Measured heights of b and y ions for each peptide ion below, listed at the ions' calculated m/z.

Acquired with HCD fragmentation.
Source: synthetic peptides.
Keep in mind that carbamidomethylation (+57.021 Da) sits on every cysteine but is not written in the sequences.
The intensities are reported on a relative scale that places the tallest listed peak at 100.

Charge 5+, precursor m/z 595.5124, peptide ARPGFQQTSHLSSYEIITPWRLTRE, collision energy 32
148.060,41 y1; 228.146,10 b2; 329.177,8 b6(2+); 382.220,7 b4; 479.267,33 y7(2+);
529.288,12 b5; 529.791,52 y8(2+); 555.776,20 b10(2+); 586.333,100 y9(2+); 612.318,15 b11(2+);
642.875,83 y10(2+); 655.834,13 b12(2+); 657.347,13 b6; 667.690,7 y16(3+); 673.009,6 b18(3+);
699.350,22 b13(2+); 707.396,45 y11(2+); 730.383,7 y18(3+); 767.387,25 b20(3+); 780.881,13 b14(2+);
845.403,42 b15(2+); 875.960,14 y14(2+); 932.502,10 y15(2+); 973.485,6 b9

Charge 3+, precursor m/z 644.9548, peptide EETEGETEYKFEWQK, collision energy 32
147.113,44 y1; 259.092,25 b2; 275.171,18 y2; 360.140,3 b3; 369.184,3 y5(2+);
433.232,7 y6(2+); 461.251,32 y3; 514.764,14 y7(2+); 579.285,13 y8(2+); 590.293,15 y4;
629.809,42 y9(2+); 694.330,12 y10(2+); 722.841,100 y11(2+); 737.362,33 y5; 787.362,28 y12(2+);
837.886,31 y13(2+); 865.457,20 y6; 1028.520,20 y7; 1157.563,9 y8; 1196.495,2 b10;
1258.610,10 y9; 1444.674,3 y11

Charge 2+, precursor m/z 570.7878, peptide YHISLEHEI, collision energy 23
261.145,6 y2; 301.130,99 b2; 398.203,12 y3; 414.214,41 b3; 440.719,25 b7(2+);
489.256,42 y8(2+); 501.246,4 b4; 505.241,77 b8(2+); 527.246,4 y4; 614.330,3 b5;
640.330,4 y5; 727.362,54 y6; 743.372,9 b6; 840.446,100 y7; 880.431,14 b7

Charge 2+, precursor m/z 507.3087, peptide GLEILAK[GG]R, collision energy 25
171.113,35 b2; 175.119,17 y1; 300.155,53 b3; 413.239,52 b4; 417.257,19 y2;
422.256,17 y6(2+); 478.798,11 y7(2+); 488.294,64 y3; 526.324,10 b5; 597.361,4 b6;
601.378,100 y4; 714.462,51 y5; 839.499,5 b7; 843.505,35 y6

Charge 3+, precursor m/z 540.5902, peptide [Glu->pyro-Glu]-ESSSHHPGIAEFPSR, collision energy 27
175.119,9 y1; 180.106,9 y3(2+); 199.071,1 b2; 253.640,11 y4(2+); 262.151,3 y2;
324.130,3 b6(2+); 353.680,4 y6(2+); 359.204,65 y3; 372.657,2 b7(2+); 401.167,77 b8(2+);
410.222,3 y7(2+); 457.709,74 b9(2+); 487.259,100 y9(2+); 493.228,57 b10(2+); 506.272,71 y4;
510.194,20 b5; 555.788,7 y10(2+); 557.749,63 b11(2+); 624.318,8 y11(2+); 631.283,17 b12(2+);
635.315,63 y5; 647.253,80 b6; 667.834,3 y12(2+); 706.352,87 y6; 711.350,2 y13(2+);
801.327,20 b8; 819.436,18 y7; 876.457,13 y8; 914.411,14 b9; 973.510,8 y9;
985.449,6 b10; 1114.491,9 b11

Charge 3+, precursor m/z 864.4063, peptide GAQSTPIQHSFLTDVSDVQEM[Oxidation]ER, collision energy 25
129.066,3 b2; 175.119,3 y1; 257.124,16 b3; 344.156,5 b4; 445.204,14 b5;
451.197,4 y3; 554.751,4 y9(2+); 580.240,16 y4; 634.325,14 b12(2+); 662.788,3 y11(2+);
684.849,4 b13(2+); 708.298,33 y5; 742.362,29 b14(2+); 783.400,13 b8; 791.897,19 b15(2+);
807.367,27 y6; 835.413,12 b16(2+); 892.926,13 b17(2+); 904.910,3 y15(2+); 922.393,28 y7;
942.460,5 b18(2+); 1006.490,3 b19(2+); 1009.425,93 y8; 1025.481,4 y17(2+); 1074.007,100 y18(2+);
1108.494,14 y9; 1124.531,16 y19(2+); 1154.559,10 b11; 1168.047,32 y20(2+); 1223.521,22 y10;
1267.643,10 b12; 1324.568,16 y11; 1368.691,4 b13; 1437.653,3 y12

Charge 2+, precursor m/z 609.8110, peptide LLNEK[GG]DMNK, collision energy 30
147.113,9 y1; 227.175,29 b2; 261.156,12 y2; 341.218,7 b3; 392.196,12 y3;
439.705,6 y6(2+); 470.261,2 b4; 496.727,16 y7(2+); 507.223,19 y4; 553.269,17 y8(2+);
712.399,2 b5; 749.361,28 y5; 827.426,3 b6; 878.404,25 y6; 958.466,3 b7;
992.447,100 y7; 1072.509,1 b8; 1105.531,15 y8

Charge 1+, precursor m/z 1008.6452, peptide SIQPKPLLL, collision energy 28
201.123,6 b2; 245.186,3 y2; 329.182,13 b3; 426.235,5 b4; 455.323,37 y4;
554.330,7 b5; 583.418,5 y5; 651.382,4 b6; 680.471,100 y6; 764.466,9 b7;
808.529,7 y7; 877.551,20 b8

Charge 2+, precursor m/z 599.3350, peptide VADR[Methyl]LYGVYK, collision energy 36
147.113,68 y1; 171.113,2 b2; 310.176,62 y2; 395.216,2 b7(2+); 409.245,1 y3;
456.257,9 b4; 456.769,5 y7(2+); 466.266,7 y4; 549.801,2 y9(2+); 569.341,5 b5;
629.329,2 y5; 732.404,6 b6; 742.413,1 y6; 789.425,92 b7; 888.494,100 b8;
1027.557,5 y8; 1051.557,22 b9; 1098.594,4 y9

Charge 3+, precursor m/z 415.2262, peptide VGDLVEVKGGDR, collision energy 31
157.097,17 b2; 175.119,54 y1; 266.646,7 y5(2+); 272.124,13 b3; 316.180,14 y6(2+);
347.167,5 y3; 380.701,19 y7(2+); 385.208,17 b4; 404.189,68 y4; 430.235,43 y8(2+);
477.766,1 b10(2+); 484.277,2 b5; 486.777,37 y9(2+); 532.284,57 y5; 544.291,25 y10(2+);
572.801,100 y11(2+); 613.319,4 b6; 631.352,44 y6; 760.395,68 y7; 859.463,20 y8;
972.547,2 y9

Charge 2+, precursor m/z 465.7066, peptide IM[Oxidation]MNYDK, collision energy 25
147.113,10 y1; 261.127,30 b2; 262.140,7 y2; 392.167,2 b3; 409.165,12 y6(2+);
425.203,10 y3; 506.210,3 b4; 539.246,12 y4; 669.273,2 b5; 670.286,100 y5;
784.300,2 b6; 817.322,77 y6

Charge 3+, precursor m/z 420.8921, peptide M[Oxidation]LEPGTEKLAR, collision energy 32
175.119,32 y1; 244.171,7 y4(2+); 246.156,26 y2; 261.127,11 b2; 308.692,2 y5(2+);
359.240,58 y3; 387.727,19 y7(2+); 390.169,8 b3; 436.253,100 y8(2+); 487.335,39 y4;
500.775,4 y9(2+); 557.317,1 y10(2+); 616.378,21 y5; 717.425,9 y6; 774.447,25 y7;
871.500,13 y8